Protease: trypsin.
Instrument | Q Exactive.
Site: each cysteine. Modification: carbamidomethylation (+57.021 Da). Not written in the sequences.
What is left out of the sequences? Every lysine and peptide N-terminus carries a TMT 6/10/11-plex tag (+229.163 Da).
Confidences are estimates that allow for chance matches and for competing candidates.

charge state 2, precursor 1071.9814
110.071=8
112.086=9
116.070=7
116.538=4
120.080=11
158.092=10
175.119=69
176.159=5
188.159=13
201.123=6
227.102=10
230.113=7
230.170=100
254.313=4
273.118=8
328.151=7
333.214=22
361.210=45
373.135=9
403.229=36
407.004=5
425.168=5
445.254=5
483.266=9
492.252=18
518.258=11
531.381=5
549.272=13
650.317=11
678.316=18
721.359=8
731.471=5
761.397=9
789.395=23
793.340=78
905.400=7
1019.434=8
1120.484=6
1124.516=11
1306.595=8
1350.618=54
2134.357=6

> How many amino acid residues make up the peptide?
It has 16 residues.

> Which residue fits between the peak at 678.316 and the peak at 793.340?
Gap of 115.024 observed, consistent with residue mass 115.027 for aspartate (D).

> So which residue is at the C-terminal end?
Residue: arginine (R).

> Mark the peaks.
230.170 intact tag; 793.340 b5; 175.119 y1; 1350.618 y11; 361.210 b1; 403.229 y3; 333.214 a1; 678.316 b4; 492.252 b2; 549.272 b3; 650.317 a4; 1124.516 y9; 518.258 y4; 120.080 imm(F); 227.102 int. PE; 158.092 y1-NH3; 373.135 int. QED; 112.086 imm(R-NH3); 273.118 y2-NH3; 1019.434 b7; 230.113 int. TQ; 328.151 int. PET; 1120.484 b8

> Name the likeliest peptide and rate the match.
MMGEDPETFTQEDIDR
P(correct): 0.99

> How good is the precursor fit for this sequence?
Theoretical m/z 1071.9797; mass error +1.6 ppm.